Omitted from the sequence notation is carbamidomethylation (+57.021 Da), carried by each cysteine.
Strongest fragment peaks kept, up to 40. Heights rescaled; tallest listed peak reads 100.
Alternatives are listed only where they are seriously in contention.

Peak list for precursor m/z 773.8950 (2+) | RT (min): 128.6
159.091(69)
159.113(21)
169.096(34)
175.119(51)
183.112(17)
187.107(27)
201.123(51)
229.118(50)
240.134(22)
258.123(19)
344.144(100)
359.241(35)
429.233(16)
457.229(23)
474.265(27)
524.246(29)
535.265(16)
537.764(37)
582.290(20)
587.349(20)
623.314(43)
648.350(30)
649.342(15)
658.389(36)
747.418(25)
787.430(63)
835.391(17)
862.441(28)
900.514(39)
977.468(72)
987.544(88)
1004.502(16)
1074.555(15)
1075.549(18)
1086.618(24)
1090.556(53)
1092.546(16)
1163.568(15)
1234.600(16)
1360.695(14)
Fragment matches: 175.119 is y1, 535.265 is y4, 648.350 is y5, 747.418 is y6, 862.441 is y7, 977.468 is y8, 1090.556 is y9, 229.118 is b2, 344.144 is b3, 457.229 is b4, 201.123 is a2, 429.233 is a4
Proposed sequence: LDDLLDDVLMQTR
Estimated confidence: very strong
Molecular formula: C65H111N17O24S
Precursor mass error: +3.0 ppm
Intensity explained: 39%
Bonds covered: 9 of 12
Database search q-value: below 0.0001
From protein: histidine kinase (SPO3038, Q5LP14)
Protein positions: 352-364
Taxon: Ruegeria pomeroyi
Observed mass: 1545.775 Da
Likely co-fragmented peptide: DLSAHVPDLSGAAVSIEALDALR/3 at m/z 774.08, with 359.241 is y3, 474.265 is y4, 524.246 is b5, 587.349 is y5, 623.314 is b6, 658.389 is y6, 787.430 is y7, 835.391 is b8, 900.514 is y8, 987.544 is y9, 1086.618 is y10, 1163.568 is b12, 1234.600 is b13

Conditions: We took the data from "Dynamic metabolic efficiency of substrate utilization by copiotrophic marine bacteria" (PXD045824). Species listed for the study: Alteromonas macleodii and Ruegeria pomeroyi DSS-3. Sample conditions: strain: DSS-3; material: cells; medium: acetate. Proteins were subjected to digestion with trypsin. The mass spectrometer used for acquisition was Orbitrap Fusion.